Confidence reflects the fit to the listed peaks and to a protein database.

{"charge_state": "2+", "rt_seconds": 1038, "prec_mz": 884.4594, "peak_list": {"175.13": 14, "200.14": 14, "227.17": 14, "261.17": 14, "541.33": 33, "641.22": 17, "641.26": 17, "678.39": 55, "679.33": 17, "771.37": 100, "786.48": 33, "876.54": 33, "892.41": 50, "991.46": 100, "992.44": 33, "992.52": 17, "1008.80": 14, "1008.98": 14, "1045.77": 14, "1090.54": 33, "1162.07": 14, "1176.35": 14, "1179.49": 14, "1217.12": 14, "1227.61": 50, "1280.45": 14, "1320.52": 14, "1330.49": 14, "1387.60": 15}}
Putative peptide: LISNIHVVNNEIC(cam)SR
How sure: highly likely, 90%
Formula: C74H126N24O24S
Calculated mass: 1766.9098 Da
Error: -3.1 ppm
Intensity explained: 59%
Bond coverage: 5 of 14
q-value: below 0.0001
Ions assigned:
ion	m/z
y8	991.46
y13++	771.37
b6	678.39
y7	892.41
y10	1227.61
b5	541.33
b8	876.54
y9	1090.54
b2	227.17

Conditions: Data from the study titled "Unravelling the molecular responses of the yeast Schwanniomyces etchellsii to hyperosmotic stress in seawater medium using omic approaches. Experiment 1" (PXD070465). Cells lysed, protein cleaned on 1D SDS-PAGE gel, trypsin digestion; nanoLC C18, 45 min gradient, TripleTOF 6600plus in SWATH mode, spectral library from gel slices. The sample: organism: Schwanniomyces etchellsii; strain: CECT 11406; material: yeast cells. Protease: trypsin. Spectra from TripleTOF 6600+.